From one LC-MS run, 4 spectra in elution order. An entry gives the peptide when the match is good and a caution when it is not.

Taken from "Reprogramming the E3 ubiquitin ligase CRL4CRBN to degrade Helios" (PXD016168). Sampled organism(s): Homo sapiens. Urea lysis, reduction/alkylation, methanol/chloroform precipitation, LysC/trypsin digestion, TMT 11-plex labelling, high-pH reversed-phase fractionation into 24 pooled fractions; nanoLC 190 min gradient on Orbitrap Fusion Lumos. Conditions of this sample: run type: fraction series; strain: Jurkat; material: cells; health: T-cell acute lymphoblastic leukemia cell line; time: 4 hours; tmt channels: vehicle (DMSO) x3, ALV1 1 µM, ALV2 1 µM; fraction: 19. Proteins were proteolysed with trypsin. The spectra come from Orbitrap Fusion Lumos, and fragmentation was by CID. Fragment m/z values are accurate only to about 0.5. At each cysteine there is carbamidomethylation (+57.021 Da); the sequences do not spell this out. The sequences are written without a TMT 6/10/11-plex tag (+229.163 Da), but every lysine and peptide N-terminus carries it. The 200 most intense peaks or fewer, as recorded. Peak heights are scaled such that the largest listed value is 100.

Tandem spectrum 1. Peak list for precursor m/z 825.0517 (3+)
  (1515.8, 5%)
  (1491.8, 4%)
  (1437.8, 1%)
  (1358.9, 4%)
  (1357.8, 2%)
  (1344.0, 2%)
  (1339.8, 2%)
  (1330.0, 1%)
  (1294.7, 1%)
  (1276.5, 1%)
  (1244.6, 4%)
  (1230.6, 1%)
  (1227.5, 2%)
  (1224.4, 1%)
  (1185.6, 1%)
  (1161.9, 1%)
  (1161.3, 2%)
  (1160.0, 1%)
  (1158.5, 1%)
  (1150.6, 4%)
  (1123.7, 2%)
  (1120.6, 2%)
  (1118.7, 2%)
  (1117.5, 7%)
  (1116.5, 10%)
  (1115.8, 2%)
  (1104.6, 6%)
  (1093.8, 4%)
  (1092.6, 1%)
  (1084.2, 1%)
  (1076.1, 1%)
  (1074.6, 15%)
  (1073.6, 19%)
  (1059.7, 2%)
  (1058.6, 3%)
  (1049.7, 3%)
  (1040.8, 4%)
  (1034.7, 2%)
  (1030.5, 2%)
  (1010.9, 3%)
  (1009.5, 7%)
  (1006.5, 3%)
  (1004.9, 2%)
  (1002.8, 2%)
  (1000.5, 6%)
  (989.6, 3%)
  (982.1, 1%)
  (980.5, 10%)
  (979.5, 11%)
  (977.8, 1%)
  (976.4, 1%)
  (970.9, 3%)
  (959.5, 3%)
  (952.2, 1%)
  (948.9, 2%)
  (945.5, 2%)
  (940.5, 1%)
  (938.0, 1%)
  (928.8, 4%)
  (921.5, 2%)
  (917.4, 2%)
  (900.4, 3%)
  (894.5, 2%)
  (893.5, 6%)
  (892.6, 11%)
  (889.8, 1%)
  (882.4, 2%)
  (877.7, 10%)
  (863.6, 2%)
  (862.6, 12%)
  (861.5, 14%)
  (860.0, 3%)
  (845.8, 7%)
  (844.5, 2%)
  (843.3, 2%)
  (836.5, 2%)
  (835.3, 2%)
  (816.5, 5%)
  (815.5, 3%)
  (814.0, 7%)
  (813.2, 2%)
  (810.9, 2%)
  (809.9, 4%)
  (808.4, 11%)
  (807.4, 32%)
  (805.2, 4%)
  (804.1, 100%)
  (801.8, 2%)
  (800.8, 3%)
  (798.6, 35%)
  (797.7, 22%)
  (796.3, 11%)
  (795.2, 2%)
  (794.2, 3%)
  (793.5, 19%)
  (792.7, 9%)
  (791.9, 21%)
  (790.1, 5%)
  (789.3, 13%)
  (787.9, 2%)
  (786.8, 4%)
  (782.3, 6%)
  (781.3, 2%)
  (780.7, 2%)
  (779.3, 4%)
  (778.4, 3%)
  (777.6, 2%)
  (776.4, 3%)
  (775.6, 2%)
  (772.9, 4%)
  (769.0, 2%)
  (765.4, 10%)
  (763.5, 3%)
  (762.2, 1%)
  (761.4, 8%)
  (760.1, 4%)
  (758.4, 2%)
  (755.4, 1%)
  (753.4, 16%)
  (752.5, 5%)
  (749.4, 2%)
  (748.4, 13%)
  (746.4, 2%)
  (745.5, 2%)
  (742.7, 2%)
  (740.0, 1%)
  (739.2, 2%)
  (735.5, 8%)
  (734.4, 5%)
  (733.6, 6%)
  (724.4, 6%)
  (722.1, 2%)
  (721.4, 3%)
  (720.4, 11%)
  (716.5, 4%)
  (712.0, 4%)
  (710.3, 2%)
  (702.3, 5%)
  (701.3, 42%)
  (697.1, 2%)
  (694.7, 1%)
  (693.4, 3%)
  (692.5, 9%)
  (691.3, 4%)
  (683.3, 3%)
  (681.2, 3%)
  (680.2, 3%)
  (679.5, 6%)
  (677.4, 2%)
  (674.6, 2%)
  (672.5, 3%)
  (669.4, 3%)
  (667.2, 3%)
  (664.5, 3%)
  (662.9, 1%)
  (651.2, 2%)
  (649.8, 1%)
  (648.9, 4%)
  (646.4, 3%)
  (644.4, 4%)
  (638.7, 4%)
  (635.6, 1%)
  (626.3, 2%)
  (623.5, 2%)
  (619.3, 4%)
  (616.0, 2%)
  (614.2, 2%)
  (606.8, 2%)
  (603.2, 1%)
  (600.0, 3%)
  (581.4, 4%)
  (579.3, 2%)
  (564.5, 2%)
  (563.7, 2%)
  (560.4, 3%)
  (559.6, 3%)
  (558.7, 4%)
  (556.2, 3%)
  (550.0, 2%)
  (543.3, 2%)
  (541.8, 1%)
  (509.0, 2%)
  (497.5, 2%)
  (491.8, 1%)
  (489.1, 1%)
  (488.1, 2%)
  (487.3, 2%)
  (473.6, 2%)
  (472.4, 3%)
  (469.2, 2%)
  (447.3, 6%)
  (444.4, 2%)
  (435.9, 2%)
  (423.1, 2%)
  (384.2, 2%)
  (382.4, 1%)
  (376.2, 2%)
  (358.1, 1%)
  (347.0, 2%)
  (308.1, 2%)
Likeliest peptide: EIM[+15.9949]QNPN[+0.9840]GNLHSGDCLASNR
Reliability: 0.85
Competing matches: EIM[+15.9949]Q[+0.9840]NPNGNLHSGDCLASNR - 0.10
The fragments leave the site open.
Error: +0.3 ppm | Bond coverage: 10 of 19 | Protein's organism: Homo sapiens
Peak assignments (first sequence): 447.3 is y(4), 720.4 is y(6), 892.6 is y(8), 979.5 is y(9), 1116.5 is y(10), 701.3 is y(13)++, 1515.8 is y(14), 472.4 is b(2), 861.5 is b(5), 1073.6 is b(7), 1244.6 is b(9), 877.7 is b(14)++, 844.5 is b(5)-NH3, 721.4 is y(6) iso1, 893.5 is y(8) iso1, 1074.6 is b(7) iso1, 1117.5 is y(10) iso1

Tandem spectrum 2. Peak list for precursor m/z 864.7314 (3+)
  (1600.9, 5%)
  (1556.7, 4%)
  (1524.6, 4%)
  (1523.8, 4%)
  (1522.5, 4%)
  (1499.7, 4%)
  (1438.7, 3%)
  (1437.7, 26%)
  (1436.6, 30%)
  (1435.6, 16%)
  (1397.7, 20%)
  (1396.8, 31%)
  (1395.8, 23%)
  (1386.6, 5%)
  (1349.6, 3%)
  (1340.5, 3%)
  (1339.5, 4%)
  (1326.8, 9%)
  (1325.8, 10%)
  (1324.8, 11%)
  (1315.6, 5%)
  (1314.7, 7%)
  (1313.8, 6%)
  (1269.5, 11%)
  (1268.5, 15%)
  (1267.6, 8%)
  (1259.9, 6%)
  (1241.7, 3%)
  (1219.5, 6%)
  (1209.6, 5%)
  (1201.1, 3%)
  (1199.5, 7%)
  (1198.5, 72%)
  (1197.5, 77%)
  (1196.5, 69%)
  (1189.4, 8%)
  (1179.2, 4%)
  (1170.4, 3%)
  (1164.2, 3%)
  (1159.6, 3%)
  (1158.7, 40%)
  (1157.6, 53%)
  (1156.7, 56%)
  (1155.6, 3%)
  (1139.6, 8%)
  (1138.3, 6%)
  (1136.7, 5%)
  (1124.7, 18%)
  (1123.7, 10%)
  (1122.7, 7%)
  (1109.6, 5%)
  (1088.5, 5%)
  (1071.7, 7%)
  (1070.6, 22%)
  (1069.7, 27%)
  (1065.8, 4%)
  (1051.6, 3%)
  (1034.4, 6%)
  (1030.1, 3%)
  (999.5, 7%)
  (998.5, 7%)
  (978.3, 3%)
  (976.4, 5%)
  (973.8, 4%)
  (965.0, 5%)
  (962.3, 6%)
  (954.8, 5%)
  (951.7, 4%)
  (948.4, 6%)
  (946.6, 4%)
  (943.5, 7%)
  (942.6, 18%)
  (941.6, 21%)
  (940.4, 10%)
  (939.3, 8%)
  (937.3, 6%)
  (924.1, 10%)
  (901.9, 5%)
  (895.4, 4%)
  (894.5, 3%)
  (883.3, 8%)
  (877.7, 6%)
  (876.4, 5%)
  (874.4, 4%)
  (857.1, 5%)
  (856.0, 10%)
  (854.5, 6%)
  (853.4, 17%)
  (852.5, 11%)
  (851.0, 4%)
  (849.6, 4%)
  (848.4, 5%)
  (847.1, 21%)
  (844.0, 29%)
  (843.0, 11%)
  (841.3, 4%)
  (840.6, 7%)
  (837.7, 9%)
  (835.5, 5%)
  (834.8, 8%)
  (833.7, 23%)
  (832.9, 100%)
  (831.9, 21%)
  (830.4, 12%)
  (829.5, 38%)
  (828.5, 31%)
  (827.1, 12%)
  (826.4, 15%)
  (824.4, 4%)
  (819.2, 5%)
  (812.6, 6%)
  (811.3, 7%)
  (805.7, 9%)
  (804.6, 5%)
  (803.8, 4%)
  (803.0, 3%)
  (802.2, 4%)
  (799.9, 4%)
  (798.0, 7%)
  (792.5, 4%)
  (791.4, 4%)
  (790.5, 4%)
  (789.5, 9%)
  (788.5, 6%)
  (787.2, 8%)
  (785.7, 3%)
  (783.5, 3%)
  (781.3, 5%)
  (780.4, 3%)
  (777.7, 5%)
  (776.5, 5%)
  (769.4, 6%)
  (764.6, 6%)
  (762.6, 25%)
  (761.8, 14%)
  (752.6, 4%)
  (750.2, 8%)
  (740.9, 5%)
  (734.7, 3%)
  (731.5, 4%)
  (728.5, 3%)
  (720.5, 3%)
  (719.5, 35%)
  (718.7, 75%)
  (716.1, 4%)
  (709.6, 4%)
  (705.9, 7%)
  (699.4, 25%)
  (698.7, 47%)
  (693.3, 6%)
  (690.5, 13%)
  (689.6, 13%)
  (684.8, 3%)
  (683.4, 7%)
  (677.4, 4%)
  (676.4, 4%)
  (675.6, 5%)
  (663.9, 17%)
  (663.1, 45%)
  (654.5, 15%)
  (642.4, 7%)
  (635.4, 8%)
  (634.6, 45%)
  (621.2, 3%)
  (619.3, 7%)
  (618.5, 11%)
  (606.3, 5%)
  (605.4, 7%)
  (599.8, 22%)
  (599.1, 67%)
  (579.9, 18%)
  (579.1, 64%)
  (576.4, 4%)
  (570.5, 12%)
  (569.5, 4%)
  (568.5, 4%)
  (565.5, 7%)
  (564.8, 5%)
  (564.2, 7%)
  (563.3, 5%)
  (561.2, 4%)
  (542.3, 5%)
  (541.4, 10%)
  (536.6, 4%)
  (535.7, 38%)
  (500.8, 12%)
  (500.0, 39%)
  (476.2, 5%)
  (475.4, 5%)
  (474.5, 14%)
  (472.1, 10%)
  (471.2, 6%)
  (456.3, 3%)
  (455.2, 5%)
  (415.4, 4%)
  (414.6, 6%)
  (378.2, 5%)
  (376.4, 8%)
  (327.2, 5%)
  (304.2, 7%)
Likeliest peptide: MLPAGEIGASPAAPCCSESGDER as its M+1 isotope
Reliability: 0.99
Bond coverage: 14 of 22 | Protein's organism: Homo sapiens
Peak assignments: 304.2 is y(2), 476.2 is y(4), 563.3 is y(5), 1196.5 is y(10), 599.1 is y(10)++, 1267.6 is y(11), 634.6 is y(11)++, 1435.6 is y(13), 718.7 is y(13)++, 761.8 is y(14)++, 474.5 is b(2), 642.4 is b(4), 699.4 is b(5), 828.5 is b(6), 941.6 is b(7), 998.5 is b(8), 500.0 is b(8)++, 1069.7 is b(9), 1156.7 is b(10), 579.1 is b(10)++, 1324.8 is b(12), 663.1 is b(12)++, 1395.8 is b(13), 698.7 is b(13)++, 827.1 is b(15)++, 618.5 is b(11)-H2O++, 689.6 is b(13)-H2O++, 475.4 is b(2) iso1, 1070.6 is b(9) iso1, 1325.8 is b(12) iso1

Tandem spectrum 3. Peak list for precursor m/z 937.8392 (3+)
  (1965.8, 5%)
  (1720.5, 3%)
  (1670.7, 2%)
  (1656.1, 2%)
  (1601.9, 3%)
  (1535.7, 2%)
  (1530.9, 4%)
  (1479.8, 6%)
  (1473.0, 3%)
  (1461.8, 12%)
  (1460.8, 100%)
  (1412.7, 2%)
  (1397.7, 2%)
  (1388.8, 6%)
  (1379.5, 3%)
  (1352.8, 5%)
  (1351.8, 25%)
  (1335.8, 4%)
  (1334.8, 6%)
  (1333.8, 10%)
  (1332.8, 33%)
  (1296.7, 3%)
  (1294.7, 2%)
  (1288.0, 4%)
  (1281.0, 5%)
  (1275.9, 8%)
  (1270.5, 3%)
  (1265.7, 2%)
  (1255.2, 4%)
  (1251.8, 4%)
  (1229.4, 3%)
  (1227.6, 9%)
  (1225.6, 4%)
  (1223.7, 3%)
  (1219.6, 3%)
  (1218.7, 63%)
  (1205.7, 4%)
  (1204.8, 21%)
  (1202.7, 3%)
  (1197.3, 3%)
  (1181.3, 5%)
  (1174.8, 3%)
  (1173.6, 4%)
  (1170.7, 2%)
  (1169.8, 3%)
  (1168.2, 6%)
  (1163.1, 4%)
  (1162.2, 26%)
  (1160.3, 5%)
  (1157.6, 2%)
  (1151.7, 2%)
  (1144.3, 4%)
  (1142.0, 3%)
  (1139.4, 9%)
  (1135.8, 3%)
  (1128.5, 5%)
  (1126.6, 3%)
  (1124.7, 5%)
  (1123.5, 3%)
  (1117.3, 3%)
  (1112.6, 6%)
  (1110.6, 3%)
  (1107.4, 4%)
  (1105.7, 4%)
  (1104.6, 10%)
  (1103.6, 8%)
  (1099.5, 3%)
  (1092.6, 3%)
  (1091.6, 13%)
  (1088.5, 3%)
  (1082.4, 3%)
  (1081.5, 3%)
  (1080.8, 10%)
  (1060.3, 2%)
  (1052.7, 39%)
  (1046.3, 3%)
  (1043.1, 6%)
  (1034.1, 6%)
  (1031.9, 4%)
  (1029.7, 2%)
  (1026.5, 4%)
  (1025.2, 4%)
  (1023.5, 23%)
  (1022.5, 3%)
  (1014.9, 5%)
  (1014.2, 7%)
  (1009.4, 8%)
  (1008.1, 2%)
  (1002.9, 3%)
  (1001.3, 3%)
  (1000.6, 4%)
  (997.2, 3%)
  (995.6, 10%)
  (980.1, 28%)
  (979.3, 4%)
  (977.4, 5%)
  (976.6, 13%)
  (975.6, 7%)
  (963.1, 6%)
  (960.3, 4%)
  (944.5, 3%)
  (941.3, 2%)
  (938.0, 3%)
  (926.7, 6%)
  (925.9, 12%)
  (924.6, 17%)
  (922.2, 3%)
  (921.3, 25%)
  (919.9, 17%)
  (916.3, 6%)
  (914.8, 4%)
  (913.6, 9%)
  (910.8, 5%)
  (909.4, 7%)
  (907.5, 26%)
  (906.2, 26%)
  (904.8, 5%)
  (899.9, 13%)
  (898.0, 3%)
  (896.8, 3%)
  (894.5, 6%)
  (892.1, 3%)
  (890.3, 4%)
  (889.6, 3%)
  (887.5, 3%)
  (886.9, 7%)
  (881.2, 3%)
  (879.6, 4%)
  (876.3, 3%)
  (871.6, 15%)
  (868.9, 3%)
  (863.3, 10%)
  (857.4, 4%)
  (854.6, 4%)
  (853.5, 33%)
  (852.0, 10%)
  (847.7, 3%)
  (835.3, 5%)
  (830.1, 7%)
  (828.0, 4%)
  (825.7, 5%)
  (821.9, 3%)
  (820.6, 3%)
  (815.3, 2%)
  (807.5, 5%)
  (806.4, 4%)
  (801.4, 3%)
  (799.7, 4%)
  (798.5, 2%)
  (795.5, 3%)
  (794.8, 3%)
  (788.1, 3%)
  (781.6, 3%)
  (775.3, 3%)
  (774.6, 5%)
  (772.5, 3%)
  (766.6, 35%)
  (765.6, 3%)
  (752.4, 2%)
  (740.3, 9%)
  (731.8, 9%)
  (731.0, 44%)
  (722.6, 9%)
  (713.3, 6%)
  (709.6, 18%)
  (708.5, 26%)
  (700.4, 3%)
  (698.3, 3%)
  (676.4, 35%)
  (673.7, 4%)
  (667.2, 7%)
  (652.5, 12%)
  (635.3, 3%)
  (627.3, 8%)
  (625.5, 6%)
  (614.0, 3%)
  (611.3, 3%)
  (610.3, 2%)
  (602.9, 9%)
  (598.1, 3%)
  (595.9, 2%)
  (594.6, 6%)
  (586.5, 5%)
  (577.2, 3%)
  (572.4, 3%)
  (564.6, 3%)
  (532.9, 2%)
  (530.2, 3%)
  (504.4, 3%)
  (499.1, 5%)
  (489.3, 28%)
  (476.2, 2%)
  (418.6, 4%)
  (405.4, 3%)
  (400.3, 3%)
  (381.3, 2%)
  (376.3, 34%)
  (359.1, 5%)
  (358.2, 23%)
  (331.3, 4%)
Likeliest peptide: QPGPVTN[-17.0265]GQLQQPTTGAASGGYIK
Reliability: 0.70
Competing matches: other - 0.30
Peak assignments: 376.3 is y(1), 489.3 is y(2), 652.5 is y(3), 766.6 is y(5), 853.5 is y(6), 924.6 is y(7), 995.6 is y(8), 1351.8 is y(12), 676.4 is y(12)++, 1479.8 is y(13), 740.3 is y(13)++, 1227.6 is y(23)++, 358.2 is b(1), 708.5 is b(5), 1091.6 is b(9), 1204.8 is b(10), 602.9 is b(10)++, 1332.8 is b(11), 1460.8 is b(12), 731.0 is b(12)++, 980.1 is b(18)++, 1023.5 is b(19)++, 1080.8 is b(21)++, 1162.2 is b(22)++, 1218.7 is b(23)++, 907.5 is y(7)-NH3, 852.0 is y(15)-H2O++, 871.6 is b(15)-H2O++, 899.9 is b(16)-H2O++, 1052.7 is y(9) or y(19)++, 359.1 is b(1) iso1, 854.6 is y(6) iso1, 1092.6 is b(9) iso1, 1205.7 is b(10) iso1, 1333.8 is b(11) iso1, 1352.8 is y(12) iso1, 1461.8 is b(12) iso1

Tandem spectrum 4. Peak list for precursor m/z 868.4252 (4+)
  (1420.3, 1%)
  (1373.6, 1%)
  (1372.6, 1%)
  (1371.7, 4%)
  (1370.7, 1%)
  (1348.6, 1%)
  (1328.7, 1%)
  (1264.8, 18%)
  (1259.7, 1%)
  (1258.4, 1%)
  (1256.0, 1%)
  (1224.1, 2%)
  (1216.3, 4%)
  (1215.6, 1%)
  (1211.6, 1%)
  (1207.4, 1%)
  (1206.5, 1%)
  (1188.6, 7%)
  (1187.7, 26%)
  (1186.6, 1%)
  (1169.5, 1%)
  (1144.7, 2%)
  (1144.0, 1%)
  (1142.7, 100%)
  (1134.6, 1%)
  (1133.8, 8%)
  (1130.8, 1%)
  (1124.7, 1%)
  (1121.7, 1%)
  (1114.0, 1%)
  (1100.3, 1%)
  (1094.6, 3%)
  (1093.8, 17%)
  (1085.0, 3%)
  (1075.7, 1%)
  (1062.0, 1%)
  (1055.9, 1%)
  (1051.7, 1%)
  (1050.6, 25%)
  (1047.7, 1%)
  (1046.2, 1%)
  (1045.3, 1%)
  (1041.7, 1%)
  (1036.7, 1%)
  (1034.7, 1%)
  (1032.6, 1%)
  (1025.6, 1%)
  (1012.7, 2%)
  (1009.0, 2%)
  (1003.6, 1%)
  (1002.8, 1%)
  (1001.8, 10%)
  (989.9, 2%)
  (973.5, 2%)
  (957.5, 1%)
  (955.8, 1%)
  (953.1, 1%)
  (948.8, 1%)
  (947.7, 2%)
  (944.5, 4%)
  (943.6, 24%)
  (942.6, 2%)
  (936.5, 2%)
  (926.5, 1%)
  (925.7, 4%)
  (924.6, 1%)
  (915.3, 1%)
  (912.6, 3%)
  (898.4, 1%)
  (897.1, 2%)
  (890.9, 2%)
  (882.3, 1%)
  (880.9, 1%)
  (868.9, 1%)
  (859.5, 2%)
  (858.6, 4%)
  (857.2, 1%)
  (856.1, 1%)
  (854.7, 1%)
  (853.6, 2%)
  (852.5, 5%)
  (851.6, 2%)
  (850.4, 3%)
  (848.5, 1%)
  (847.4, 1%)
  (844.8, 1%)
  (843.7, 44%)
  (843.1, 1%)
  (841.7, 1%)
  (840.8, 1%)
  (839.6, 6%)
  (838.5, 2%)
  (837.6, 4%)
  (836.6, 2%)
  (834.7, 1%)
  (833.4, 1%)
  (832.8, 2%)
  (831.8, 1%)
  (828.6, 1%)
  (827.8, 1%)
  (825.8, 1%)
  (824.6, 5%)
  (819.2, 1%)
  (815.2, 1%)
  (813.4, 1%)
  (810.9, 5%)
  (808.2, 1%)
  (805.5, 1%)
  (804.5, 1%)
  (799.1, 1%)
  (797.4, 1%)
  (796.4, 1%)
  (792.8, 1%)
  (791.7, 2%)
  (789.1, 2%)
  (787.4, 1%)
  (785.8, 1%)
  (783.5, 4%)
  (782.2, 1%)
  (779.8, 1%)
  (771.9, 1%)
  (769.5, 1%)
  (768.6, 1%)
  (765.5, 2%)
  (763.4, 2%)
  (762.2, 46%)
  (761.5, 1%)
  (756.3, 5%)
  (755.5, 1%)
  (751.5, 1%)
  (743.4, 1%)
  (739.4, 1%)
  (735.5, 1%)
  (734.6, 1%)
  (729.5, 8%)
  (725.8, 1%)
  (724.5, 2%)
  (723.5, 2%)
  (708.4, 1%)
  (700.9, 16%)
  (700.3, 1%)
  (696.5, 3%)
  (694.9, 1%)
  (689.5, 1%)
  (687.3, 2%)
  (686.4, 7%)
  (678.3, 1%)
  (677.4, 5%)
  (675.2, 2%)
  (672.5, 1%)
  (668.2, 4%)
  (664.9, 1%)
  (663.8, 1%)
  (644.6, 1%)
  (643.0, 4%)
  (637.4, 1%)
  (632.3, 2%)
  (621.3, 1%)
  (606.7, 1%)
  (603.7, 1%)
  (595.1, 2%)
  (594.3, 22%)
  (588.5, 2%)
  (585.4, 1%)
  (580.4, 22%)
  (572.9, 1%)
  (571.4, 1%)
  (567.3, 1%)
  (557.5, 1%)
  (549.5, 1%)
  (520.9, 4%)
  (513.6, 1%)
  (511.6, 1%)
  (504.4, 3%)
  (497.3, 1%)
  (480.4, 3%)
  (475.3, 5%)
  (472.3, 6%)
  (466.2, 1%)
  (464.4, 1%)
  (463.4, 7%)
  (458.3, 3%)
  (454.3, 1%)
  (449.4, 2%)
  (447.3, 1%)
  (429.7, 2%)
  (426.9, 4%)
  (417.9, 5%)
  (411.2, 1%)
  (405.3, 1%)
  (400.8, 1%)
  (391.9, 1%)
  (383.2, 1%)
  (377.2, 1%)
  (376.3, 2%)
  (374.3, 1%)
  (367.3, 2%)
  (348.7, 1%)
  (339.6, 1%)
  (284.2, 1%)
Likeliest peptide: HISESCPFPSPGGQLAEVHSVS[+79.9663]PEQGAK
Reliability: 0.85
Competing matches: HISESCPFPSPGGQLAEVHS[+79.9663]VSPEQGAK - 0.10
The fragments leave the site open.
Error: -0.8 ppm | Bond coverage: 12 of 27 | Protein's organism: Homo sapiens
Peak assignments (first sequence): 376.3 is y(1), 504.4 is y(3), 858.6 is y(6), 824.6 is y(13)++, 1050.6 is y(18)++, 700.9 is y(18)+++, 1142.7 is y(20)++, 762.2 is y(20)+++, 1264.8 is y(22)++, 480.4 is b(2), 696.5 is b(4), 783.5 is b(5), 943.6 is b(6), 472.3 is b(6)++, 520.9 is b(7)++, 1187.7 is b(8), 594.3 is b(8)++, 643.0 is b(9)++, 1371.7 is b(10), 686.4 is b(10)++, 912.6 is b(15)++, 1093.8 is y(20)-H3PO4++, 765.5 is b(5)-H2O, 1001.8 is y(18)-H3PO4++ or y(17)++, 377.2 is y(1) iso1, 859.5 is y(6) iso1, 944.5 is b(6) iso1, 1188.6 is b(8) iso1, 1372.6 is b(10) iso1